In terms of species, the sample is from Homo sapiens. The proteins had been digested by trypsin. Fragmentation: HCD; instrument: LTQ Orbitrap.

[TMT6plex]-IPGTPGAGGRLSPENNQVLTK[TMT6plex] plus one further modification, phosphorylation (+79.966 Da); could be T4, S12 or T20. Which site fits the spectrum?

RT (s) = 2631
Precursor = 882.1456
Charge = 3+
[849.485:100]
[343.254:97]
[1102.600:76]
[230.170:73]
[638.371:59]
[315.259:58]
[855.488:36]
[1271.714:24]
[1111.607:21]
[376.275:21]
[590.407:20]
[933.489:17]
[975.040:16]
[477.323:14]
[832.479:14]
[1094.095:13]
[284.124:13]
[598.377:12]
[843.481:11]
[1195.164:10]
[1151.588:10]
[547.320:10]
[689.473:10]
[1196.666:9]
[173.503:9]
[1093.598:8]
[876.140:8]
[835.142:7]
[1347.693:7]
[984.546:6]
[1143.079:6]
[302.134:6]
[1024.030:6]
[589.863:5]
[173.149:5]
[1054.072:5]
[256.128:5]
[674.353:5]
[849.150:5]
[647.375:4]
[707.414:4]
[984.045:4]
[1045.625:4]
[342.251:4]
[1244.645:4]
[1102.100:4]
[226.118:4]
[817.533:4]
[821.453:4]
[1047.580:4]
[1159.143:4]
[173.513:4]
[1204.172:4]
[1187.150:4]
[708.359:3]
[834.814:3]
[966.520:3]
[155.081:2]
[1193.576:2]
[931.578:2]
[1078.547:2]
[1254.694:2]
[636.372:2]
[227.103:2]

It is S12, and not T4, that fits b10 2+ at 547.320, b4 at 598.377 and y17 2+ at 1024.030. When tested against y2 at 477.323, y3 at 590.407 and y9 at 1271.714, the placement at S12 holds and the placement at T20 does not. The modified residue is S12: [TMT6plex]-IPGTPGAGGRLS[Phospho]PENNQVLTK[TMT6plex].

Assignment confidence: 0.99
Annotation: internal PG at 155.08; internal PGA at 226.12; internal PE at 227.10; whole tag at 230.17; internal PGT at 256.13; a1 at 315.26; b1 at 343.25; y1 at 376.28; y2 at 477.32; b10 2+ at 547.32; y3 at 590.41; b4 at 598.38; b12-H3PO4 2+ at 638.37; y4 at 689.47; y5 at 817.53; precursor-H3PO4 3+ at 849.49; precursor-H2O 3+ at 876.14; y6 at 931.58; y17-H3PO4 2+ at 975.04; y17 2+ at 1024.03; y7 at 1045.63; y19-H3PO4 2+ at 1054.07; y20-H3PO4 2+ at 1102.60; y20-NH3 2+ at 1143.08; y20 2+ at 1151.59; y9-NH3 at 1254.69; y9 at 1271.71